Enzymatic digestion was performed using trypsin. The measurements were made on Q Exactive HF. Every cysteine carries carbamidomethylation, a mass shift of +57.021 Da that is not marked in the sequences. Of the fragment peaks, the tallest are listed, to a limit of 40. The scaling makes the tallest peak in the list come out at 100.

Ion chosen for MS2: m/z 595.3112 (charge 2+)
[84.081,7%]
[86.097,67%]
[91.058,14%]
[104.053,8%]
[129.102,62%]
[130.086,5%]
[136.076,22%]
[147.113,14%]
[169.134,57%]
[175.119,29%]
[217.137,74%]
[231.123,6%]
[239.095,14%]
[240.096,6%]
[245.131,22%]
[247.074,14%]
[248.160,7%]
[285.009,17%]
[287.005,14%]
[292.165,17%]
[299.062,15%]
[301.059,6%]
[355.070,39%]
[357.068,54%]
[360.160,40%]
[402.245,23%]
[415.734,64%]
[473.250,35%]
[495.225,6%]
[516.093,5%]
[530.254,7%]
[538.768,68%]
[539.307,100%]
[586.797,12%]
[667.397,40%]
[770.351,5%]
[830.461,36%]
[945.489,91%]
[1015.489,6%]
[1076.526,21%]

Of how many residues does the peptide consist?
Its length is 9 residues.

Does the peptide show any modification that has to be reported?
Negative.

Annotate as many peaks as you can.
84.081: immonium K-NH3, 86.097: immonium L/I, 104.053: immonium M, 136.076: immonium Y, 175.119: y1, 217.137: a2, 245.131: b2, 247.074: internal MD, 292.165: internal YK, 360.160: b3, 402.245: y3, 415.734: y6²⁺, 473.250: y7²⁺, 530.254: y8-NH3²⁺, 538.768: y8²⁺, 539.307: y4, 586.797: p-NH3²⁺, 667.397: y5, 830.461: y6, 945.489: y7, 1076.526: y8

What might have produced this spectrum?
IMDYKHNIR
Match probability: 0.99

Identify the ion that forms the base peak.
m/z 539.307 represents y4, namely the last 4 residues (HNIR), charge 1+.

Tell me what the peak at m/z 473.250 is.
You are looking at y7²⁺ at m/z 473.250, which corresponds to the last 7 residues (DYKHNIR), charge 2+.

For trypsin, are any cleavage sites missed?
1 missed, following K5.

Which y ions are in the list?
y1, y3, y4, y5, y6, y7 and y8.